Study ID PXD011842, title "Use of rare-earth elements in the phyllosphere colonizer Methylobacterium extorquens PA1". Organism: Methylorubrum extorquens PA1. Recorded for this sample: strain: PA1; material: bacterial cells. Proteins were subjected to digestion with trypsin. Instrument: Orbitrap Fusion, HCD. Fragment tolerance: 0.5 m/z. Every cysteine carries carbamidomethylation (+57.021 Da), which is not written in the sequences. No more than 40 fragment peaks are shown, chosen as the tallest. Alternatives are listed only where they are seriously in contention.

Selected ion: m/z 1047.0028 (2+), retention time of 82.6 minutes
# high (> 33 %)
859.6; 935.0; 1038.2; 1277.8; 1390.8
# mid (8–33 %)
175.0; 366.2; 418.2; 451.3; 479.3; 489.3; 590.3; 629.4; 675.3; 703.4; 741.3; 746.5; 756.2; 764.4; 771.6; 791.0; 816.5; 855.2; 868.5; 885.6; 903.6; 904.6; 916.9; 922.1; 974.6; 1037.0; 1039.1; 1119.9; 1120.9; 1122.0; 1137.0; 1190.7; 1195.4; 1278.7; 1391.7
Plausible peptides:
1. (pyro)-QIPEDHLSTDDLGVTAGWR - 99%
Modifications: cyclisation to pyroglutamate on the N-terminus
Formula: C91H137N25O32
Monoisotopic mass: 2091.9861 Da
Explained intensity: 68%
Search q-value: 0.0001
Protein: Histidinol dehydrogenase (hisD, A0AAX3WNW1)
Position in protein: 103-121
Measured neutral mass: 2091.991 Da
Residues whose order the peaks leave open: Q1-I2, P3-E4, T9-D10, G13-V14, G17-R19
Peak annotations:
y17++: 935.0
y12+: 1277.8
parent-H2O++: 1038.2
y13+: 1390.8
y8+: 859.6
b7+: 816.5
y12+ isotope: 1278.7
b4+: 451.3
b6+: 703.4
y11+: 1190.7
y5+: 590.3
b8+: 903.6
y14++: 764.4
y9+: 974.6
a6+: 675.3
y4+: 489.3
y13+ isotope: 1391.7
y3+: 418.2
y7+: 746.5
b8-H2O+: 885.6